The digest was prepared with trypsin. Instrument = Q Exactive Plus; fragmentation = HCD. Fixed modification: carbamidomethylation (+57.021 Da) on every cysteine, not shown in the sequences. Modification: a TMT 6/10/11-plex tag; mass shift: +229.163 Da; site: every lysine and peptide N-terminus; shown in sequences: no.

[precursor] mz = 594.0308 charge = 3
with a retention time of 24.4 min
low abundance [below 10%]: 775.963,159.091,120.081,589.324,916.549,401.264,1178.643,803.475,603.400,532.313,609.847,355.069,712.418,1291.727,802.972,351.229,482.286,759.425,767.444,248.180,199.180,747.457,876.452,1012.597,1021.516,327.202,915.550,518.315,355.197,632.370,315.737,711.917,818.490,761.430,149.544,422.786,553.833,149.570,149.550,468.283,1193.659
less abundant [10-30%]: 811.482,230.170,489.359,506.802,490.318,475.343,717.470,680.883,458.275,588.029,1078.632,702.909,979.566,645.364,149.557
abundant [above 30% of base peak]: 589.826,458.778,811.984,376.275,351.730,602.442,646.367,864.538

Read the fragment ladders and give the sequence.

With a charge of 3+, the precursor at m/z 594.0308 amounts to 1779.071 Da as a neutral molecule.

We read the y series from the C-terminus, starting from water plus a proton (19.018):
y1 376.275: +357.257 = K(+229.16)
y2 489.359: +113.084 = L/I
y3 602.442: +113.083 = L/I
y4 717.470: +115.028 = D
y5 864.538: +147.068 = F
y6 979.566: +115.028 = D
y7 1078.632: +99.066 = V
y8 1193.659: +115.027 = D
The whole peptide (MH+) lies 586.42 above the last y ion, matching K(+229.16) with the terminal +229.16

Stepping through the b ions from the N-terminus, beginning from a proton (1.007):
b(n) 916.549: +915.542 = a gap (residues unknown)
b(n) 1178.643: +262.094 = perhaps D + F, or M + M (order unknown)
b(n) 1291.727: +113.084 = L/I
The last b ion falls 470.34 short of MH+ minus water, which corresponds to perhaps K(+229.16) + L/I (order unknown)

KDVDFDLIK matches; calculated mass 1779.075 Da. The ladders do not distinguish L from I.

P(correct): 99%
Matched peaks: 589.826: b6(2+) | 458.778: b4(2+) | 376.275: y1 | 351.730: b2(2+) | 602.442: y3 | 646.367: b7(2+) | 864.538: y5 | 230.170: cleaved tag | 489.359: y2 | 717.470: y4 | 588.029: precursor-H2O(3+) | 1078.632: y7 | 702.909: b8(2+) | 979.566: y6 | 120.081: Imm-F | 916.549: b4 | 401.264: b3(2+) | 1178.643: b6 | 532.313: b5(2+) | 1291.727: b7 | 1193.659: y8